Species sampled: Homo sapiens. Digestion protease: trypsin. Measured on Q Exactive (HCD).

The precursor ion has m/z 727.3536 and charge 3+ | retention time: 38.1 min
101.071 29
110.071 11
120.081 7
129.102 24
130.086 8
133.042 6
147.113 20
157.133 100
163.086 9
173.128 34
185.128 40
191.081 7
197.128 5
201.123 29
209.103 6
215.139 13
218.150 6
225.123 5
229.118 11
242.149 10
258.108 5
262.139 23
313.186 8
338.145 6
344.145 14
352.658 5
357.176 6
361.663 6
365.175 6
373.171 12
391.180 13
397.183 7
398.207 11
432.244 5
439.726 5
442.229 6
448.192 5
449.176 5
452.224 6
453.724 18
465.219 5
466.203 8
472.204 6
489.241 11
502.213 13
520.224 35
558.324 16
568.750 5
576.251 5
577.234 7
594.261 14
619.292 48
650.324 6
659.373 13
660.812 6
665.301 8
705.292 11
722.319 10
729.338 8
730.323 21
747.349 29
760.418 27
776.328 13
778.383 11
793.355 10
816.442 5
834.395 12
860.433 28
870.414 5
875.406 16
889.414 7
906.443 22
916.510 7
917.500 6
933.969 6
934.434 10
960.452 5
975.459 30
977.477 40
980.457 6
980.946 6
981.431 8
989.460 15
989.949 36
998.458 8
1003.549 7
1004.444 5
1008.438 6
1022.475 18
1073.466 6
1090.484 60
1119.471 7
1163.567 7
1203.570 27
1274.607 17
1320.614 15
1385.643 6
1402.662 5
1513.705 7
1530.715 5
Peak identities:
147.113 y1 +K
262.139 y2 +D
391.180 y3 +E
520.224 y4 +E
619.292 y5 +V
747.349 y6 +Q
860.433 y7 +L
975.459 y8 +D
1090.484 y9 +D
1203.570 y10 +L
1274.607 y11 +A
1402.662 y12 +Q
1530.715 y13 +Q
834.395 y14(2+) +H
934.434 y16(2+) +EA
998.458 y17(2+) +Q
185.128 b2 +AL
313.186 b3 +Q
442.229 b4 +E
650.324 b6 +AH
778.383 b7 +Q
906.443 b8 +Q
453.724 b8(2+)
977.477 b9 +A
489.241 b9(2+)
1320.614 b12 +LDD
660.812 b12(2+)
129.102 y1-H2O
130.086 y1-NH3
373.171 y3-H2O
502.213 y4-H2O
729.338 y6-H2O
730.323 y6-NH3
365.175 y6-H2O(2+)
1073.466 y9-NH3
1385.643 y12-NH3
1513.705 y13-NH3
989.460 y17-H2O(2+)
989.949 y17-NH3(2+)
889.414 b8-NH3
960.452 b9-NH3
157.133 a2
201.123 int LD-CO
209.103 int AH
229.118 int LD
242.149 int LQ
258.108 int QE
338.145 int EAH
344.145 int LDD
357.176 int DLQ
465.219 int AHQQ
466.203 int QEAH
472.204 int DDLQ
101.071 immonium Q
110.071 immonium H
ID: ALQEAHQQALDDLQVEEDK
Reliability: 99%
PTMs: none; Chemical formula: C91H146N26O36; Precursor error: -0.2 ppm; Cleavages seen: 17 of 18; Protein match: Myosin-6 (MYH6, P13533); Residues whose order the peaks leave open: A1-L2